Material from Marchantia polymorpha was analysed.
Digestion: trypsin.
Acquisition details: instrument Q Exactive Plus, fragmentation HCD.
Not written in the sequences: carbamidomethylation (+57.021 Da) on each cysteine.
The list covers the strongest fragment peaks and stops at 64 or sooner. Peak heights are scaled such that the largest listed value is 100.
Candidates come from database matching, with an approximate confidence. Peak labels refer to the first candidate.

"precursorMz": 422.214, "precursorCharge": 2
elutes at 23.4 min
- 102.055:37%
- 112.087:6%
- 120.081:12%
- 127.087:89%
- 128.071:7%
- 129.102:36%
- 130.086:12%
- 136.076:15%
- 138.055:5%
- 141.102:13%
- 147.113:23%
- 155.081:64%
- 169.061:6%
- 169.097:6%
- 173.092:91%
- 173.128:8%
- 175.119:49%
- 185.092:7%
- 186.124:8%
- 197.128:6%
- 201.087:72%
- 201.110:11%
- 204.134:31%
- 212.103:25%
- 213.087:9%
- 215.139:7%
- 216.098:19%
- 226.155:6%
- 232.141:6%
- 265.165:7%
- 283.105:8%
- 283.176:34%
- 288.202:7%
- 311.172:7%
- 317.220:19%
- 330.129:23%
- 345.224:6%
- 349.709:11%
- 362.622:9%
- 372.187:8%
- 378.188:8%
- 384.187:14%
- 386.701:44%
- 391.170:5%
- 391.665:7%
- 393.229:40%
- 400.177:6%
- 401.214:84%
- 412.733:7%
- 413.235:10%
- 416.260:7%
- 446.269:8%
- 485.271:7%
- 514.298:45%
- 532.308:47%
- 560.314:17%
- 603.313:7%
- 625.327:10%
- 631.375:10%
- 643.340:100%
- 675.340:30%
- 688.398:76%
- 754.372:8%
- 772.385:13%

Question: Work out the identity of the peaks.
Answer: 175.119 = y1, 401.214 = y3, 514.298 = y4, 643.340 = y5, 772.385 = y6, 201.087 = b2, 330.129 = b3, 384.187 = y3-NH3, 625.327 = y5-H2O, 754.372 = y6-H2O, 173.092 = a2, 102.055 = imm. E, 112.087 = imm. R-NH3

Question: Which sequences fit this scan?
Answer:
  AEELPER, 99%

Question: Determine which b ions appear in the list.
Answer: b2 and b3.